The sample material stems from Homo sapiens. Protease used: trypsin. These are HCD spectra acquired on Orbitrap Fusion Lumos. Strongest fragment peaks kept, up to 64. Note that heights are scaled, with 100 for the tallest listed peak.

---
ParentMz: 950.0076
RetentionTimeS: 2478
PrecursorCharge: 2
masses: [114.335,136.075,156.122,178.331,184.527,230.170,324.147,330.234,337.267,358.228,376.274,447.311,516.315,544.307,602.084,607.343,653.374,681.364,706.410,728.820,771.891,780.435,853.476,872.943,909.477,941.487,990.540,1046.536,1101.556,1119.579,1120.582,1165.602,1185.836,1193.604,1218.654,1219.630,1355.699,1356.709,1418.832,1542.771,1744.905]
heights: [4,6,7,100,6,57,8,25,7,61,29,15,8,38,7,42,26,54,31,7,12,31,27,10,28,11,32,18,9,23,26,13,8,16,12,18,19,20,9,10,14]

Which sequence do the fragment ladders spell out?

Precursor neutral mass is 1898.001 Da (m/z 950.0076, charge state 2+).

The y ladder begins at 19.018 (water plus a proton) and is read from the C-terminus:
y1 376.274: +357.256 = K(+229.16)
y2 447.311: +71.037 = A
y3 607.343: +160.032 = C(+57.02)
y4 706.410: +99.067 = V
y5 853.476: +147.066 = F
y6 990.540: +137.064 = H
y7 1119.579: +129.039 = E
y8 1218.654: +99.075 = V
y9 1355.699: +137.045 = H
Last y ion to whole peptide (MH+): 543.31 = a gap (could be Q + W, after taking off the terminal +229.16, in either order)

The b ions, taken from the N-terminus, build up from a proton (1.007):
b1 358.228: +357.221 = Q with the terminal +229.16
b2 544.307: +186.079 = W
b3 681.364: +137.057 = H
b4 780.435: +99.071 = V
b5 909.477: +129.042 = E
b6 1046.536: +137.059 = H
b7 1193.604: +147.068 = F

Result: (+229.16)-QWHVEHFVC(+57.02)AK(+229.16), 1898.003 Da (calculated).

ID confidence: 0.99
Fragment ions: y1 +K(+229.16) (376.274), y2 +A (447.311), y3 +C(+57.02) (607.343), y4 +V (706.410), y5 +F (853.476), y6 +H (990.540), y7 +E (1119.579), y8 +V (1218.654), y9 +H (1355.699), b1 +(+229.16)-Q (358.228), b2 +W (544.307), b3 +H (681.364), b4 +V (780.435), b5 +E (909.477), b6 +H (1046.536), b7 +F (1193.604), a1 (330.234), a2 (516.315), a3 (653.374), a7 (1165.602), precursor-NH3²⁺ (941.487), internal-WH (324.147), tag ion (230.170), y7 isotope (1120.582), y9 isotope (1356.709)